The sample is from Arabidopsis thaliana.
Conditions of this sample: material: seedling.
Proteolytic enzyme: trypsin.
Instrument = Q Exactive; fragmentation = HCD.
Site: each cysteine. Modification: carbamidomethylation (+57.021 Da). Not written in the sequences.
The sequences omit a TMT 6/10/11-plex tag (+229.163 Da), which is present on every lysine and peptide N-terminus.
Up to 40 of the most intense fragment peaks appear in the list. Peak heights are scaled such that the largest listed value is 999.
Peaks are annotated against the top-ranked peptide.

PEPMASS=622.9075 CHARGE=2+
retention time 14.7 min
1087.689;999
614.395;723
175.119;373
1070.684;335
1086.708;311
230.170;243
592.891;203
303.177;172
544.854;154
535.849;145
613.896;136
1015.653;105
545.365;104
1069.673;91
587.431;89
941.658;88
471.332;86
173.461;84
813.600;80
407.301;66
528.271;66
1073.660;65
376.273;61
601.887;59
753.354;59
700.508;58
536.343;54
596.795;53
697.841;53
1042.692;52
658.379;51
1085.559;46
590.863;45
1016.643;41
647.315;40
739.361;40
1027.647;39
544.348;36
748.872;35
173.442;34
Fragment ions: 175.119 [y1] | 658.379 [y6] | 587.431 [b1] | 700.508 [b2] | 941.658 [b5] | 471.332 [b5²⁺] | 1070.684 [b6] | 535.849 [b6²⁺] | 528.271 [y5-NH3] | 1042.692 [a6] | 613.896 [prec-H2O²⁺] | 614.395 [prec-NH3²⁺] | 230.170 [tag ion]
Match: KLGALER
Match probability: 65%
Alternatives: another sequence or form (35%)
Observed mass: 1243.800 Da